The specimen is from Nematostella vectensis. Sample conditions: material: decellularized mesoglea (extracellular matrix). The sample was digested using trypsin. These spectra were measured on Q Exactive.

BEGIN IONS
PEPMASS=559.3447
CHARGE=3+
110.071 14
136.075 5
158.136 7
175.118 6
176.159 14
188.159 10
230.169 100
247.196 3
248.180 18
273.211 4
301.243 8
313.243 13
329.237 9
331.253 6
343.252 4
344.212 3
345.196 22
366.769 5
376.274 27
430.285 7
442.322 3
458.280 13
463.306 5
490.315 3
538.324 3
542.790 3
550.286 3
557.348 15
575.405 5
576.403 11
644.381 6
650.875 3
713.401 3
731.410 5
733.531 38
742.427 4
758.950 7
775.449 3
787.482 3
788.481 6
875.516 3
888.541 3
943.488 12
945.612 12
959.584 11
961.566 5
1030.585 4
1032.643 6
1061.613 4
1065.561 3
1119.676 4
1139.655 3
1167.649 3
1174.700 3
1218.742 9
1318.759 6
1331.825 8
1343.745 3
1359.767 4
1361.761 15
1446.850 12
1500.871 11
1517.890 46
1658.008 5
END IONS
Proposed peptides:
1. [TMT6plex]-DIVSSPDK[TMT6plex]K[TMT6plex] - 99%
PTMs: a TMT 6/10/11-plex tag on the N-terminus, a TMT 6/10/11-plex tag on K8 and a TMT 6/10/11-plex tag on K9
Theoretical neutral mass: 1675.0125 Da
Matched intensity: 46%
Cleavages seen: 7 of 8
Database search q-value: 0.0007
Source protein: phosphatidylinositol-3,4-bisphosphate 4-phosphatase (NEMVEDRAFT_v1g239540, A7RN83)
Protein's organism: Nematostella vectensis
Order taken from the database: P6-D7
Peak labels: 376.274 y1 +K[TMT6plex]; 733.531 y2 +K[TMT6plex]; 945.612 y4 +PD; 1032.643 y5 +S; 1119.676 y6 +S; 1218.742 y7 +V; 1331.825 y8 +I; 345.196 b1 +[TMT6plex]-D; 458.280 b2 +I; 557.348 b3 +V; 644.381 b4 +S; 731.410 b5 +S; 943.488 b7 +PD; 650.875 b8^2 +K[TMT6plex]; 713.401 b5-H2O; 430.285 a2; 230.169 whole tag